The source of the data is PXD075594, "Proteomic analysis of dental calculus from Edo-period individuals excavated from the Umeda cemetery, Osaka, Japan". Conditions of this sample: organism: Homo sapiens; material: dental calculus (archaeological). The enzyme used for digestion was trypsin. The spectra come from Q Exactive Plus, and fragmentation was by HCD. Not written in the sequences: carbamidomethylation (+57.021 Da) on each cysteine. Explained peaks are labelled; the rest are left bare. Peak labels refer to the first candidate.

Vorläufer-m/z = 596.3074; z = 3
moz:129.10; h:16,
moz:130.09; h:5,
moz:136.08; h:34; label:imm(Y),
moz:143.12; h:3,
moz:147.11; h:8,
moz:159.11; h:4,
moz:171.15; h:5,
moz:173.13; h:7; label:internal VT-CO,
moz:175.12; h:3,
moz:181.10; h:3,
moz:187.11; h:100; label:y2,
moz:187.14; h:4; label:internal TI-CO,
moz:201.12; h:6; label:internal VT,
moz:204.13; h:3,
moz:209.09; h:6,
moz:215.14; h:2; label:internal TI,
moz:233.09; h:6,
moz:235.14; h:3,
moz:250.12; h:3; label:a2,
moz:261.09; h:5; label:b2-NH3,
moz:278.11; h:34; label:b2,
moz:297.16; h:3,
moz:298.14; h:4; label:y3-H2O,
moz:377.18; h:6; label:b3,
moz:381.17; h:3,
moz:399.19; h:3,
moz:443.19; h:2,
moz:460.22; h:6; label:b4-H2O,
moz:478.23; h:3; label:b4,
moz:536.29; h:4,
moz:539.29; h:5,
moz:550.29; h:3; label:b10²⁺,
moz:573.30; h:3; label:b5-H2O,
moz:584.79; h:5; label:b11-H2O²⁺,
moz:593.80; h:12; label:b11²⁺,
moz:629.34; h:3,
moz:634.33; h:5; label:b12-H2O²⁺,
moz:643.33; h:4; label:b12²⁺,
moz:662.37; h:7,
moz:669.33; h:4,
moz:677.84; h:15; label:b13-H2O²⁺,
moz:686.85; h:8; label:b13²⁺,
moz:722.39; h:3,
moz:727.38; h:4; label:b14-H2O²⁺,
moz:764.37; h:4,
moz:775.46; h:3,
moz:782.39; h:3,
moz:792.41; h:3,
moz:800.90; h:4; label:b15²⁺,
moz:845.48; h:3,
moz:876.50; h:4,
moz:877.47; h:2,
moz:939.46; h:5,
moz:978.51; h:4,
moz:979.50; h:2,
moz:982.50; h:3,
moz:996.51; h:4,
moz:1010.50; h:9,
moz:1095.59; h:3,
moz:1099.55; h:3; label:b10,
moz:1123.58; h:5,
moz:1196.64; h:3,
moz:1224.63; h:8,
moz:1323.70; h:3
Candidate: YNVTIAGRSHSVSVEPA [0.99]
Mods: none
Elemental formula: C77H123N23O26
Precursor mass error: -0.3 ppm
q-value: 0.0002
Precursor neutral mass: 1785.900 Da
Order taken from the database: Y1-N2, I5-H10, V14-E15, P16-A17